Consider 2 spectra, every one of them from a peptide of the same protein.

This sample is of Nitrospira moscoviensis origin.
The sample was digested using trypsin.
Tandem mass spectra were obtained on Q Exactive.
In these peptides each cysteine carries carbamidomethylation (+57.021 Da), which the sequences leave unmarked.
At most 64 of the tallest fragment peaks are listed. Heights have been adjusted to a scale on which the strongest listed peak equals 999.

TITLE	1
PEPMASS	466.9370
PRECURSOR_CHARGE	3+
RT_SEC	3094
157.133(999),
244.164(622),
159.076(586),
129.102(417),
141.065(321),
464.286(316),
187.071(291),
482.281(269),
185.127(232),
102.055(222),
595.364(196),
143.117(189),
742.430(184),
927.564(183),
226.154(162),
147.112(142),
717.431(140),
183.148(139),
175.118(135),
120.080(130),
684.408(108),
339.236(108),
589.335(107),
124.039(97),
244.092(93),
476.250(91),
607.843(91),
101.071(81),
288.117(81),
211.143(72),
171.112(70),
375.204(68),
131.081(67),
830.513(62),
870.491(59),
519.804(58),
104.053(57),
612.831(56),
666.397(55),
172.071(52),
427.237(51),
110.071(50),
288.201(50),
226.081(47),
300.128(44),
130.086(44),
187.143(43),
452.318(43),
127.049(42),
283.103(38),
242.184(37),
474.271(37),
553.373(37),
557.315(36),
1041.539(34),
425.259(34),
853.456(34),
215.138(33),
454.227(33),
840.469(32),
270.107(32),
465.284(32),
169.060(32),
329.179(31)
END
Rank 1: ALTGEPLKITMPK, almost certain, 99%
Interpreted peaks: imm(E) = 102.055, imm(M) = 104.053, y1-H2O+ = 129.102, y1-NH3+ = 130.086, y1+ = 147.112, a2+ = 157.133, b2+ = 185.127, y2-H2O+ = 226.154, y2+ = 244.164, int. TGE-H2O = 270.107, int. TGE = 288.117, int. PLK = 339.236, y3+ = 375.204, int. PLKI = 452.318, b5-H2O+ = 454.227, y8++ = 464.286, int. KITM = 474.271, y4+ = 476.250, y9-H2O++ = 519.804, y10++ = 557.315, y5+ = 589.335, y11++ = 607.843, int. PLKITM = 684.408, y6+ = 717.431, y7+ = 830.513, y8+ = 927.564

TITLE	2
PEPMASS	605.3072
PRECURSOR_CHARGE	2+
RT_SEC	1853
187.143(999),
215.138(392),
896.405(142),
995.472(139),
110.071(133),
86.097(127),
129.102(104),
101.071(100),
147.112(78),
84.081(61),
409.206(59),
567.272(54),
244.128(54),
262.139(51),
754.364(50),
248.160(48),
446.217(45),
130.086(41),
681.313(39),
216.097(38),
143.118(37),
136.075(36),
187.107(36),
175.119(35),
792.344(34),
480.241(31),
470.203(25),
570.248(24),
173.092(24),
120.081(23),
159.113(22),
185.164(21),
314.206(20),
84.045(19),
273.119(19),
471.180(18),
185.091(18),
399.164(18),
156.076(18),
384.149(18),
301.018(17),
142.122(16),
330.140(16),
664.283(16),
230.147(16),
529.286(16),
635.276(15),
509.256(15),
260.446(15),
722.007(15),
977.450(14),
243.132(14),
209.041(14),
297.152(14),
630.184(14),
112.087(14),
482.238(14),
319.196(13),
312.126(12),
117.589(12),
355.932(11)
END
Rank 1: TIVSQNSAFDK, almost certain, 99%
Interpreted peaks: imm(Q-NH3) = 84.045, imm(K-NH3) = 84.081, imm(L/I) = 86.097, imm(Q) = 101.071, imm(F) = 120.081, y1-H2O+ = 129.102, y1-NH3+ = 130.086, y1+ = 147.112, int. VS-CO = 159.113, int. VS = 187.107, a2+ = 187.143, b2+ = 215.138, int. SQ = 216.097, y2-H2O+ = 244.128, y2+ = 262.139, int. NSA = 273.119, int. SQN-H2O = 312.126, b3+ = 314.206, int. SQN = 330.140, y3+ = 409.206, y4+ = 480.241, y5+ = 567.272, y6-NH3+ = 664.283, y6+ = 681.313, y7-NH3+ = 792.344, y8+ = 896.405, y9-H2O+ = 977.450, y9+ = 995.472

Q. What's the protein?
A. Methylamine utilization protein MauG (ccA1, A0A0K2G8U7).

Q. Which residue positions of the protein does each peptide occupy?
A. TIVSQNSAFDK (173-183), ALTGEPLKITMPK (316-328).

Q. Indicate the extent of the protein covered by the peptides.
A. 24 of 331 amino acid residues (7%).